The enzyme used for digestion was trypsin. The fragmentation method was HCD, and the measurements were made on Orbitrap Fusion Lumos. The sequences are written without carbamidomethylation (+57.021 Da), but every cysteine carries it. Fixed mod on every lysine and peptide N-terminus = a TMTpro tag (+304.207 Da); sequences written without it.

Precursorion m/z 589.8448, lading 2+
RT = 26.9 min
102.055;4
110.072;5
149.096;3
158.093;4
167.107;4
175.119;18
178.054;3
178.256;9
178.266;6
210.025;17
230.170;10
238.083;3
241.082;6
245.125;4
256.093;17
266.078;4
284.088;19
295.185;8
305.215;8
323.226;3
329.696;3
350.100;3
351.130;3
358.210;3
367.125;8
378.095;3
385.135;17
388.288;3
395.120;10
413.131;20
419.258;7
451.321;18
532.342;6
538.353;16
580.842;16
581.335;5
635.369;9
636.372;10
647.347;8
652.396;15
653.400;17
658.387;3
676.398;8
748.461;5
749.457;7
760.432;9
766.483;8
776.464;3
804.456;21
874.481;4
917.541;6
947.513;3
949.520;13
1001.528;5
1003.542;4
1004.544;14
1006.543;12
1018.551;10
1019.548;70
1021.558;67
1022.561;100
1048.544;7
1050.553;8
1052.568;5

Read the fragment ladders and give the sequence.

Precursor (2+) at m/z 589.8448: neutral mass 1177.675 Da.

The y series goes from the C-terminus, and its starting value is water plus a proton (19.018):
y1 175.119: +156.101 = R
y ion 647.347: +472.228 = a gap that this step does not resolve
y ion 760.432: +113.085 = L/I
Remainder from the last y ion to MH+: 418.25 = N with the terminal +304.21

Reading the b ions from the N-terminus, with a proton (1.007) as the start:
b1 419.258: +418.251 = N with the terminal +304.21
b2 532.342: +113.084 = L/I
b4 676.398: +144.056 = a mass that would fit G + S
b5 804.456: +128.058 = Q
b6 917.541: +113.085 = L/I
Mass difference, last b ion to MH+ minus H2O: 243.13 = a mass that would fit R + S

Across the two ladders, b 917.541 to the complement of y 175.119: 87.03 = S

These steps get as far as NL[gap 144.056]QLSR, leaving the gaps open. Any L could be I.

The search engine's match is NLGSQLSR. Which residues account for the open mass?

144.056 = GS (calculated 144.053)
The peptide's calculated mass is 1177.674 Da.

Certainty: near certain
Identified fragments: y1-NH3 = 158.093 | y1 = 175.119 | y2-NH3 = 245.125 | tag ion = 305.215 | y3-NH3 = 358.210 | b1 = 419.258 | b2 = 532.342 | prec-H2O++ = 580.842 | prec-NH3++ = 581.335 | y6 = 647.347 | b4-H2O = 658.387 | b4 = 676.398 | y7 = 760.432 | a5 = 776.464 | b5 = 804.456 | b6 = 917.541